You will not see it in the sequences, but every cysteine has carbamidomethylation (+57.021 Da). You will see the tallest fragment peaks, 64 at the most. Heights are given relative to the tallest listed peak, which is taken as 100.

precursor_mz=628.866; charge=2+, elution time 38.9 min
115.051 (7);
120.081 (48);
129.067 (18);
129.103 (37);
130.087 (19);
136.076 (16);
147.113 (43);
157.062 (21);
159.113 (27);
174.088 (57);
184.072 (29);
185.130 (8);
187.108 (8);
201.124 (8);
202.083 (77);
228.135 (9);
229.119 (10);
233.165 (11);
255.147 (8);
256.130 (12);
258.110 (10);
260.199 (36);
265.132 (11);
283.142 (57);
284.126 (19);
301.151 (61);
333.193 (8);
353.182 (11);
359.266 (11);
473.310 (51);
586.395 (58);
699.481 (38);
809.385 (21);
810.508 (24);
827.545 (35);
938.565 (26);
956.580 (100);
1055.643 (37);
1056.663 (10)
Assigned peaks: {"y1-H2O": 129.103, "y1-NH3": 130.087, "y1": 147.113, "internal-SV-CO": 159.113, "a2": 174.088, "b2-H2O": 184.072, "internal-SV": 187.108, "internal-VE-CO": 201.124, "b2": 202.083, "internal-LN": 228.135, "internal-VE": 229.119, "internal-EQ": 258.110, "y2": 260.199, "b3-H2O": 283.142, "b3-NH3": 284.126, "b3": 301.151, "y3": 359.266, "y4": 473.310, "y5": 586.395, "y6": 699.481, "y7-NH3": 810.508, "y7": 827.545, "y8-H2O": 938.565, "y8": 956.580, "y9": 1055.643}
Candidate peptides:
  NSVEQLLNVLK: 99%
PTMs: none; Formula: C55H97N15O18; Theoretical neutral mass: 1255.7136 Da; Share of listed intensity explained: 81%; Cleavages seen: 9 of 10; Residues the ladder does not order: N1-S2

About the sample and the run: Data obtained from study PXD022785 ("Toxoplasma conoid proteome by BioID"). The sample comes from Toxoplasma gondii RH. Recorded for this sample: strain: RH Δku80 TATi; material: tachyzoites; treatment: biotin; dose: 150 µM; time: 24 h; medium: ED1 medium in human foreskin fibroblasts; extract: streptavidin pulldown. enzyme=trypsin. MS used: Q Exactive.